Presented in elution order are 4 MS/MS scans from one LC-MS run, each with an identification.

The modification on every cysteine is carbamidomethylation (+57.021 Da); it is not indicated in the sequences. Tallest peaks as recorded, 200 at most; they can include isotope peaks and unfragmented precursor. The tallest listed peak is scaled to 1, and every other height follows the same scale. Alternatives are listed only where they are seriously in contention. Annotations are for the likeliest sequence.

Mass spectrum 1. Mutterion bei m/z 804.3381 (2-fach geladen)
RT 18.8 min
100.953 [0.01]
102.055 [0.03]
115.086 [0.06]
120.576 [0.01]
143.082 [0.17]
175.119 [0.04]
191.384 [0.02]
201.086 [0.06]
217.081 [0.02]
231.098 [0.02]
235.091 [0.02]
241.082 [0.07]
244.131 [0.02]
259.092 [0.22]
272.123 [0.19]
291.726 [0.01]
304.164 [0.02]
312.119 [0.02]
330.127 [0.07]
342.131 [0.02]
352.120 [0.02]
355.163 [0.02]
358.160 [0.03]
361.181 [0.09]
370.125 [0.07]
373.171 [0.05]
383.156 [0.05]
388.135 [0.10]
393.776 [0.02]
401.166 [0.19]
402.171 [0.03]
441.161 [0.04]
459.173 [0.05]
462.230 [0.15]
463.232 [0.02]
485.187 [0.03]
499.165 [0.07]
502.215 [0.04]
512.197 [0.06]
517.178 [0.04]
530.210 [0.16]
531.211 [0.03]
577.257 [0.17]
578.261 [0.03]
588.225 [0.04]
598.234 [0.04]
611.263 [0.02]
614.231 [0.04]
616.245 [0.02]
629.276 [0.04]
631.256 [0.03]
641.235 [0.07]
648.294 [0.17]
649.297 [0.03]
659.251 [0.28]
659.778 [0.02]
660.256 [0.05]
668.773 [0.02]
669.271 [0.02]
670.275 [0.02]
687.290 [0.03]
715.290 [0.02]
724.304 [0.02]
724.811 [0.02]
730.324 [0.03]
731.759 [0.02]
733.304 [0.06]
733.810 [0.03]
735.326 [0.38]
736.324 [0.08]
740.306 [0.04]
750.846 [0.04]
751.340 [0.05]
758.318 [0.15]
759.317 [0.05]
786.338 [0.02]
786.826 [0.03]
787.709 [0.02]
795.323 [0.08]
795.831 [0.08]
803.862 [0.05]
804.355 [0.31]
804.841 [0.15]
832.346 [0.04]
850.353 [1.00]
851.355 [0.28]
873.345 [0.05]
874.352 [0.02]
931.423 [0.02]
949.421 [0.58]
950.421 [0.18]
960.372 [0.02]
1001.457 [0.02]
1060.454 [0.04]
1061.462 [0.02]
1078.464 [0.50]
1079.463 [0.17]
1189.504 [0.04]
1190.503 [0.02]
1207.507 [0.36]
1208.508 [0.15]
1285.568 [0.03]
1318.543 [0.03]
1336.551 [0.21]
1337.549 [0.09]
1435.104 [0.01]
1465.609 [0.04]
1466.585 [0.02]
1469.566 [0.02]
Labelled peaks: imm. E at 102.055; a2 at 115.086; b2 at 143.082; y1 at 175.119; internal-AE at 201.086; internal-DT at 217.081; internal-EE-CO at 231.098; internal-EE-H2O at 241.082; a3 at 244.131; internal-EE at 259.092; b3 at 272.123; y2 at 304.164; internal-AEE-H2O at 312.119; internal-AEE at 330.127; internal-EEV at 358.160; y3 at 361.181; internal-EEE-H2O at 370.125; a4 at 373.171; b4-H2O at 383.156; internal-EEE at 388.135; b4 at 401.166; b4 isotope at 402.171; internal-AEEE at 459.173; y4 at 462.230; y4 isotope at 463.232; a5 at 502.215; b5-H2O at 512.197; internal-EEEE at 517.178; b5 at 530.210; b5 isotope at 531.211; y5 at 577.257; y5 isotope at 578.261; a6 at 631.256; b6-H2O at 641.235; y6 at 648.294; y6 isotope at 649.297; b6 at 659.251; y12-H2O++ at 659.778; b6 isotope at 660.256; y12++ at 668.773; y12++ isotope at 669.271; a7 at 730.324; y13++ at 733.304; y13++ isotope at 733.810; y7 at 735.326; y7 isotope at 736.324; b7-H2O at 740.306; b7 at 758.318; b7 isotope at 759.317; precursor-H2O++ at 795.323; precursor-H2O++ isotope at 795.831; y8-H2O at 832.346; y8 at 850.353; y8 isotope at 851.355; b8 at 873.345; b8 isotope at 874.352; y9 at 949.421; y9 isotope at 950.421; b9 at 960.372; y10-H2O at 1060.454; y10-H2O isotope at 1061.462; y10 at 1078.464; y10 isotope at 1079.463; y11-H2O at 1189.504; y11-H2O isotope at 1190.503; y11 at 1207.507; y11 isotope at 1208.508; y12-H2O at 1318.543; y12 at 1336.551; y12 isotope at 1337.549
Call: AAEEEEVDSADTGER
Match confidence: 0.99
Could also be: none found
Calculated mass: 1606.6595 Da

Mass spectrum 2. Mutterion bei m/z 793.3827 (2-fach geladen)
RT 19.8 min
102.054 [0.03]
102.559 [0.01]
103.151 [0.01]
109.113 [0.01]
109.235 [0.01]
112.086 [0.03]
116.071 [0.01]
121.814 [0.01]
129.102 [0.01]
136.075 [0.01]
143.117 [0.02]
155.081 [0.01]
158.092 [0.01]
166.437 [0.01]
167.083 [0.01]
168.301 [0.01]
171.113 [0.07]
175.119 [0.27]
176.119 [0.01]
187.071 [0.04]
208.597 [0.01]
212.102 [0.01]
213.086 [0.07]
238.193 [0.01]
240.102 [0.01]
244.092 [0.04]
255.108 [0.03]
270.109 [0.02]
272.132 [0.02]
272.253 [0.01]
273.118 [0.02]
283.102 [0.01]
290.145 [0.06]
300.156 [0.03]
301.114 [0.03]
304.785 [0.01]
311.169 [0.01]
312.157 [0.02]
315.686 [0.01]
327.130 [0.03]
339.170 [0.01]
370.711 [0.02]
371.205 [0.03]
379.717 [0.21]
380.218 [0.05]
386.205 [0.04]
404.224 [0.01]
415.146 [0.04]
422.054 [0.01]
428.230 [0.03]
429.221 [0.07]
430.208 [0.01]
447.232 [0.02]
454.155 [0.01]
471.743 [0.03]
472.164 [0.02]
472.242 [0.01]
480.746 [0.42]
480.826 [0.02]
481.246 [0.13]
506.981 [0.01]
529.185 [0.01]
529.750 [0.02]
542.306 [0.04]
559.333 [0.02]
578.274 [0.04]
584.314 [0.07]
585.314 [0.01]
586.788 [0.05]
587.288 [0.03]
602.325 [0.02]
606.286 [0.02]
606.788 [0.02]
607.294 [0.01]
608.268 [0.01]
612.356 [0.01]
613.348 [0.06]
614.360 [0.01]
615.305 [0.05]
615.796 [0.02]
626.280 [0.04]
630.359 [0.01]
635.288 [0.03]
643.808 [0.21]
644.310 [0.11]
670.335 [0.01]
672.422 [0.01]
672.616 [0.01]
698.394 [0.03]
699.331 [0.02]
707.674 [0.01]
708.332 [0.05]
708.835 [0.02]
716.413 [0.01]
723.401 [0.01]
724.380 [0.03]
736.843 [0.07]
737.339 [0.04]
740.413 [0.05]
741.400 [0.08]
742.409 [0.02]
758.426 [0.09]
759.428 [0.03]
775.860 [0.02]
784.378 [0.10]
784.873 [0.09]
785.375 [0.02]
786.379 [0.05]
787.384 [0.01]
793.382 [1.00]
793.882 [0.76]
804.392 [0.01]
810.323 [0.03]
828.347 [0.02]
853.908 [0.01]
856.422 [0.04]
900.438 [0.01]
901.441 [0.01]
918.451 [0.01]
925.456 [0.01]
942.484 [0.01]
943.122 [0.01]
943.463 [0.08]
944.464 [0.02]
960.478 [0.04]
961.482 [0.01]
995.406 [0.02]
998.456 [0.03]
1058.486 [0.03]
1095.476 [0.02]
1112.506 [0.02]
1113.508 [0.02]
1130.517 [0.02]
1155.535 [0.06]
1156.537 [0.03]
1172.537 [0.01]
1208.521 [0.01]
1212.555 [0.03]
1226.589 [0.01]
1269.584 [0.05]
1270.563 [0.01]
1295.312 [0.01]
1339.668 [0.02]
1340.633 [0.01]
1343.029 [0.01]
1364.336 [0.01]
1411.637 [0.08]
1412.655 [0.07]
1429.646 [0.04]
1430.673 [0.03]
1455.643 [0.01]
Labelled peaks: imm. E at 102.054; imm. R-NH3 at 112.086; a2 at 143.117; internal-GP at 155.081; y1-NH3 at 158.092; b2 at 171.113; y1 at 175.119; internal-GE at 187.071; internal-GGP at 212.102; internal-PD at 213.086; internal-DQ at 244.092; internal-GPD at 270.109; y2-H2O at 272.132; y2-NH3 at 273.118; y2 at 290.145; b3 at 300.156; internal-GEGG at 301.114; internal-GGPD at 327.130; b4-H2O at 339.170; internal-PDSD at 415.146; y3-H2O at 428.230; y3-NH3 at 429.221; y8-H2O++ at 471.743; y8-H2O++ isotope at 472.242; y8++ at 480.746; y8++ isotope at 481.246; y9-NH3++ at 529.750; y4-NH3 at 542.306; y4 at 559.333; y10-NH3++ at 578.274; y10++ at 586.788; y10++ isotope at 587.288; y11-H2O++ at 606.286; y11-NH3++ at 606.788; y11-NH3++ isotope at 607.294; b7-H2O at 608.268; y5-H2O at 612.356; y5-NH3 at 613.348; y11++ at 615.305; b7 at 626.280; y5 at 630.359; y12-NH3++ at 635.288; y12++ at 643.808; y12++ isotope at 644.310; y13-H2O++ at 699.331; y13++ at 708.332; y13++ isotope at 708.835; y14++ at 736.843; y14++ isotope at 737.339; y6-H2O at 740.413; y6-NH3 at 741.400; y6-NH3 isotope at 742.409; y6 at 758.426; y6 isotope at 759.428; precursor-H2O++ at 784.378; precursor-H2O++ isotope at 784.873; precursor-H2O++ 2nd isotope at 785.375; precursor++ at 793.382; precursor++ isotope at 793.882; b9-H2O at 810.323; b9 at 828.347; y7-NH3 at 856.422; y8-H2O at 942.484; y8-NH3 at 943.463; y8-NH3 isotope at 944.464; y8 at 960.478; y8 isotope at 961.482; y9-NH3 at 1058.486; y10-NH3 at 1155.535; y10-NH3 isotope at 1156.537; y11-NH3 at 1212.555; y12-NH3 at 1269.584; b14 at 1411.637; y14-NH3 at 1455.643
Call: LGEGGPDSDQAIRDR
Match confidence: 0.99
Could also be: none found
Calculated mass: 1584.7492 Da

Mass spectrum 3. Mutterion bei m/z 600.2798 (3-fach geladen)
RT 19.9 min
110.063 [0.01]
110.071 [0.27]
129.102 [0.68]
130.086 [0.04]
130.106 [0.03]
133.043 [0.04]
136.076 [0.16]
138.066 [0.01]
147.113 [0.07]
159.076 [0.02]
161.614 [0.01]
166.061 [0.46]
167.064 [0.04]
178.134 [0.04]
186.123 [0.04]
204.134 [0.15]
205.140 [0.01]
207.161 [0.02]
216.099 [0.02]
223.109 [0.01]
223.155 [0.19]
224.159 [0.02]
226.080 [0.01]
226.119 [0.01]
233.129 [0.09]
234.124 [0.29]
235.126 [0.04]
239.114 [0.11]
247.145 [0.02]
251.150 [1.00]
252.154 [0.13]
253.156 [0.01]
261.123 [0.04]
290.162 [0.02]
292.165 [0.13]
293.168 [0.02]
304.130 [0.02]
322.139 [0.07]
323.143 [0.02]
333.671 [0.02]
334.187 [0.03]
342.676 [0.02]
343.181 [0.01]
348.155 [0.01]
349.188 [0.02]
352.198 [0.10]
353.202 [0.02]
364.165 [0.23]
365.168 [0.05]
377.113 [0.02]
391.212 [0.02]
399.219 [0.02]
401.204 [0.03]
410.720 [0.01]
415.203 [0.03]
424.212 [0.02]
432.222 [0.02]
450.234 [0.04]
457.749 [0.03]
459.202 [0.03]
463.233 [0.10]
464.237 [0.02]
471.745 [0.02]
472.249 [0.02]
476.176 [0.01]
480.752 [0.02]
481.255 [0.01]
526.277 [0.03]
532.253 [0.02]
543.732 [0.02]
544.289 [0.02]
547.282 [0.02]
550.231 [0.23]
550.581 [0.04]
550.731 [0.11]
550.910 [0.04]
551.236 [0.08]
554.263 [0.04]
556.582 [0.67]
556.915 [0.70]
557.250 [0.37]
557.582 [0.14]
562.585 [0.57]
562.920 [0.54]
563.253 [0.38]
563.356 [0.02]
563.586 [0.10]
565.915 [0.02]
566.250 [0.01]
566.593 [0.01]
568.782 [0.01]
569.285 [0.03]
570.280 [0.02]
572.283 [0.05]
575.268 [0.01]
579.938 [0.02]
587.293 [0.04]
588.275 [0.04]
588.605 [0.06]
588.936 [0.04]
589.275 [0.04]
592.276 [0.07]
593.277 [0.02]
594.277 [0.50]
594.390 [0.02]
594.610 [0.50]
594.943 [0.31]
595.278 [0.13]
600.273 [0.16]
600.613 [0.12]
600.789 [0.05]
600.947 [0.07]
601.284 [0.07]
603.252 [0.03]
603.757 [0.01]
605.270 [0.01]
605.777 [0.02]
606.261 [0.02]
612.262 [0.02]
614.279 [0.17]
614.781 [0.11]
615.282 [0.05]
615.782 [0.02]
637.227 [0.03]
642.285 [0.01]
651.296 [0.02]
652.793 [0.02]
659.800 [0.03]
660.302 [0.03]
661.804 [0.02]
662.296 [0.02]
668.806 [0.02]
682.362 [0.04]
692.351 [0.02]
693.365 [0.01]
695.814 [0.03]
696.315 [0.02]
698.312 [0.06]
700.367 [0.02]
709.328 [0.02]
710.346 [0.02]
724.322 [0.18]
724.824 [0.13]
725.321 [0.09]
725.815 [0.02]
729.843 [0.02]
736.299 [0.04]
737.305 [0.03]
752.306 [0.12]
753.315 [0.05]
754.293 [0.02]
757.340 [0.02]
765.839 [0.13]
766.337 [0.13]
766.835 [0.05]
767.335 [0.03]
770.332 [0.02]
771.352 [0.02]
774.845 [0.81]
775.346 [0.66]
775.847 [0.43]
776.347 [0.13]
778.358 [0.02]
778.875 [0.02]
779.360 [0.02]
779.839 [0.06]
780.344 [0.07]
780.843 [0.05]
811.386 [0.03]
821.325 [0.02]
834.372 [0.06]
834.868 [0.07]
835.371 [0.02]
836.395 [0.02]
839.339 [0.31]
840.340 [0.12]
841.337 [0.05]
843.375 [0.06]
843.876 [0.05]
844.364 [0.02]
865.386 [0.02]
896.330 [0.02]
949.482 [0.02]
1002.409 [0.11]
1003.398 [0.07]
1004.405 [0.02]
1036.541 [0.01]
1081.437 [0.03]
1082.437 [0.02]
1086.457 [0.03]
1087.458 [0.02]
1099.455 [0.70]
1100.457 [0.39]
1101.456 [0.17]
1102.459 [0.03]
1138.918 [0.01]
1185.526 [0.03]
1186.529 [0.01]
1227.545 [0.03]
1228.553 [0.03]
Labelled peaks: imm. H at 110.071; y1-H2O at 129.102; y1-NH3 at 130.086; y1-H2O isotope at 130.106; imm. C(cam) at 133.043; imm. Y at 136.076; y1 at 147.113; internal-TG at 159.076; y2-H2O at 186.123; y2 at 204.134; y2 isotope at 205.140; a2 at 223.155; a2 isotope at 224.159; internal-PY-CO at 233.129; internal-HT at 239.114; b2 at 251.150; b2 isotope at 252.154; b2 2nd isotope at 253.156; internal-PY at 261.123; internal-YK at 292.165; internal-YK isotope at 293.168; internal-TGY-H2O at 304.130; internal-TGY at 322.139; internal-TGY isotope at 323.143; b3-H2O at 334.187; internal-PYS at 348.155; internal-GYK at 349.188; b3 at 352.198; b3 isotope at 353.202; y3 at 364.165; y3 isotope at 365.168; internal-SCE at 377.113; b4-H2O at 391.212; b7++ at 399.219; internal-TGYK at 450.234; internal-HTGY at 459.202; y4 at 463.233; y4 isotope at 464.237; b8-H2O++ at 471.745; b8-H2O++ isotope at 472.249; b8++ at 480.752; b8++ isotope at 481.255; a5 at 544.289; y9++ at 550.231; y9++ isotope at 550.731; y9++ 2nd isotope at 551.236; y14+++ at 562.585; y14+++ isotope at 562.920; y14+++ 2nd isotope at 563.253; y14+++ 3rd isotope at 563.586; b5 at 572.283; y5 at 592.276; y5 isotope at 593.277; precursor-H2O+++ at 594.277; precursor-H2O+++ isotope at 594.610; precursor-H2O+++ 2nd isotope at 594.943; precursor-H2O+++ 3rd isotope at 595.278; y10-H2O++ at 605.270; y10++ at 614.279; y10++ isotope at 614.781; y10++ 2nd isotope at 615.282; y10++ 3rd isotope at 615.782; internal-PYSCE at 637.227; b11-H2O++ at 659.800; b11-H2O++ isotope at 660.302; b11++ at 668.806; b6-H2O at 682.362; y11++ at 695.814; y11++ isotope at 696.315; b12-H2O++ at 709.328; y12++ at 724.322; y12++ isotope at 724.824; y12++ 2nd isotope at 725.321; internal-PYSCEV at 736.299; internal-PYSCEV isotope at 737.305; y6 at 752.306; y6 isotope at 753.315; y13-H2O++ at 765.839; y13-H2O++ isotope at 766.337; y13-H2O++ 2nd isotope at 766.835; y13-H2O++ 3rd isotope at 767.335; y13++ at 774.845; y13++ isotope at 775.346; y13++ 2nd isotope at 775.847; y13++ 3rd isotope at 776.347; y7-H2O at 821.325; y14-H2O++ at 834.372; y14-NH3++ at 834.868; y14-NH3++ isotope at 835.371; y7 at 839.339; y7 isotope at 840.340; y7 2nd isotope at 841.337; y14++ at 843.375; y14++ isotope at 843.876; y8 at 1002.409; y9-H2O at 1081.437; y9-H2O isotope at 1082.437; y9 at 1099.455; y9 isotope at 1100.457; y9 2nd isotope at 1101.456; y9 3rd isotope at 1102.459; y10 at 1227.545; y10 isotope at 1228.553
Call: IHTGYKPYSCEVCGK
Match confidence: 0.99
Could also be: none found
Calculated mass: 1797.8178 Da

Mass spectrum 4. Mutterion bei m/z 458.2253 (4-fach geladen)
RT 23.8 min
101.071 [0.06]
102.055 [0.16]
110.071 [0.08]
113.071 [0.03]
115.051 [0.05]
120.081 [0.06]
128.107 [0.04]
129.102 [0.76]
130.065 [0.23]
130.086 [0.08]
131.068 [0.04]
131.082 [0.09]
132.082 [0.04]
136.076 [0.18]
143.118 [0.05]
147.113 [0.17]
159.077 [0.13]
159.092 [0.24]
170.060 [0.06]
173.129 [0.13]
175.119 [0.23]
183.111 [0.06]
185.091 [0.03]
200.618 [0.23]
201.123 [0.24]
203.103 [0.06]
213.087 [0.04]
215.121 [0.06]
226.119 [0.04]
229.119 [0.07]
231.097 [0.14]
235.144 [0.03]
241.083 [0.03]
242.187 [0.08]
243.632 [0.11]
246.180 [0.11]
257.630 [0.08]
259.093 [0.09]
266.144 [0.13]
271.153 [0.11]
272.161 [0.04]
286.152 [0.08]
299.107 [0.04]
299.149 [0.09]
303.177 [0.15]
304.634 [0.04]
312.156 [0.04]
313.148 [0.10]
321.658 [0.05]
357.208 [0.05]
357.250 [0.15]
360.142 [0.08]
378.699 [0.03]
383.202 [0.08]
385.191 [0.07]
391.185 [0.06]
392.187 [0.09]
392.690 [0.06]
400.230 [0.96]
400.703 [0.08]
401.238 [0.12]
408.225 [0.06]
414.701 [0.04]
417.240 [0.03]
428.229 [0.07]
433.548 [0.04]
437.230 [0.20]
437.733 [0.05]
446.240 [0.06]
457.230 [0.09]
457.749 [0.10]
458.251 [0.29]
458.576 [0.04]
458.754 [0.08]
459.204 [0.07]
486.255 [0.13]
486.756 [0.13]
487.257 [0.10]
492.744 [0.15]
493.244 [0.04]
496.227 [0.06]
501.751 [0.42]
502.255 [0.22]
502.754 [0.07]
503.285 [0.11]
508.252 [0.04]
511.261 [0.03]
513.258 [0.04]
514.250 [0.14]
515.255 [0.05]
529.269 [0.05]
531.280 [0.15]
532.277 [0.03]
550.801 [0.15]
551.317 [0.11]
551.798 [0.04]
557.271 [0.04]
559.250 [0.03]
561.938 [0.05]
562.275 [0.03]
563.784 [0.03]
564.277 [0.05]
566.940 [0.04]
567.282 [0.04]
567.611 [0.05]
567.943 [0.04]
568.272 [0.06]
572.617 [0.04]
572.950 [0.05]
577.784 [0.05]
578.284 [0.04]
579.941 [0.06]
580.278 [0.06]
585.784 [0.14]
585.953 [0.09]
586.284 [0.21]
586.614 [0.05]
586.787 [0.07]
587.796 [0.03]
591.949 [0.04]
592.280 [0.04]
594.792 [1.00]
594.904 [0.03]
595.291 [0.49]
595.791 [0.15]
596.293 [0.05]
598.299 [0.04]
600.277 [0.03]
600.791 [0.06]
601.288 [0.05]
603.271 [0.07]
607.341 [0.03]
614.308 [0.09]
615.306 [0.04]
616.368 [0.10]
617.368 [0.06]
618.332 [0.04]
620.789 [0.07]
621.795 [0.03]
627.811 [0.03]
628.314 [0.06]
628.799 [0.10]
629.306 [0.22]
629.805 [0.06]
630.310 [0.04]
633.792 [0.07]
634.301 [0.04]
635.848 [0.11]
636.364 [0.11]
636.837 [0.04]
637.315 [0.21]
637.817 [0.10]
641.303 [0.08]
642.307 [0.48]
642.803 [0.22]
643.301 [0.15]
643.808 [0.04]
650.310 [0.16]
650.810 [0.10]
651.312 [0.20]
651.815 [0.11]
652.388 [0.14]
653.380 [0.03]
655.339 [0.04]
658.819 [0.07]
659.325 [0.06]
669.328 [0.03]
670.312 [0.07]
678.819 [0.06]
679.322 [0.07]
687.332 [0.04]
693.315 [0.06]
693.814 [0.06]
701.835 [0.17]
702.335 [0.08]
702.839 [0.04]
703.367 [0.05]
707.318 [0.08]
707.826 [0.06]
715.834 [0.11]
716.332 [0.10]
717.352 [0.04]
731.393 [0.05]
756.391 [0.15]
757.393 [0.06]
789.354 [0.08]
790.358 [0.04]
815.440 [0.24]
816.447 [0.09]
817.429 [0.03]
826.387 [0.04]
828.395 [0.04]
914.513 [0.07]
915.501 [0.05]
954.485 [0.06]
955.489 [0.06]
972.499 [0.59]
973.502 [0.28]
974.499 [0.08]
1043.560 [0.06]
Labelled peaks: imm. Q at 101.071; imm. E at 102.055; b2 at 115.051; imm. W at 159.092; y1 at 175.119; y3++ at 200.618; internal-TE-CO at 203.103; internal-TE-H2O at 213.087; internal-PQ at 226.119; b4++ at 229.119; internal-TE at 231.097; b5++ at 257.630; b3 at 271.153; y2-NH3 at 286.152; y2 at 303.177; b6-NH3++ at 313.148; b6++ at 321.658; y3-NH3 at 383.202; y3 at 400.230; b7++ at 414.701; y7-H2O++ at 428.229; y7++ at 437.230; y7++ isotope at 437.733; internal-GRWG at 457.230; a5 at 486.255; y8-H2O++ at 492.744; y8-H2O++ isotope at 493.244; y8++ at 501.751; y8++ isotope at 502.255; y8++ 2nd isotope at 502.754; y4-H2O at 511.261; b5 at 514.250; b5 isotope at 515.255; y4 at 529.269; b9++ at 557.271; y13+++ at 572.617; y13+++ isotope at 572.950; y9-H2O++ at 585.784; y9-NH3++ at 586.284; y9-NH3++ isotope at 586.787; b10-NH3++ at 592.280; y9++ at 594.792; y9++ isotope at 595.291; y9++ 2nd isotope at 595.791; y9++ 3rd isotope at 596.293; b10++ at 600.791; b10++ isotope at 601.288; b6 at 642.307; y10-NH3++ at 650.310; y10-NH3++ isotope at 650.810; b11++ at 651.312; b11++ isotope at 651.815; y10++ at 658.819; y10++ isotope at 659.325; y11-NH3++ at 678.819; y11-NH3++ isotope at 679.322; y11++ at 687.332; b12-NH3++ at 707.318; b12-NH3++ isotope at 707.826; b12++ at 715.834; b12++ isotope at 716.332; y6 at 717.352; b7 at 828.395
Call: GGRWGQWERSTEPQR
Match confidence: 0.99
Could also be: none found
Calculated mass: 1828.8717 Da

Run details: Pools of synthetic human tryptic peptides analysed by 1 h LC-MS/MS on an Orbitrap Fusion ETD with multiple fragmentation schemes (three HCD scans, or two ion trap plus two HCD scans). Conditions of this sample: run type: standard. Fragmentation by HCD. Source: synthetic peptides.